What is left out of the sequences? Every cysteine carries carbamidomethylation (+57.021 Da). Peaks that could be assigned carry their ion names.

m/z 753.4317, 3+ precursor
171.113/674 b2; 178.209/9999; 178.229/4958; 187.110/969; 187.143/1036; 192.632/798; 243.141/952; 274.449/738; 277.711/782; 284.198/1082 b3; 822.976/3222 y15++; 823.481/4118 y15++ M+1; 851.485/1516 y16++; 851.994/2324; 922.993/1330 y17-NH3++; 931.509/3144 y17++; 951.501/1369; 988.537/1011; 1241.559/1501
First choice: VALLCGPPGLGK(+114.04)TTLAHVIAR - 90%
Chemical formula: C100H172N30O27S
Intensity explained: 36%
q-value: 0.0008
Protein: Chromosome transmission fidelity protein 18 homolog (CHTF18, Q8WVB6)
Residues: 369-389
Organism: Homo sapiens
Measured neutral mass: 2257.273 Da
Residues the ladder does not order: V1-A2, P7-R21

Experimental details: The sample was sourced from Homo sapiens. Conditions of this sample: strain: HEK293T; material: cells; genotype: mysterin RING finger mutant (H4014N) overexpression; extract: K-ε-GG ubiquitin remnant peptide enrichment. Proteins were cut into peptides with trypsin. Instrument = Orbitrap Fusion Lumos; fragmentation = HCD.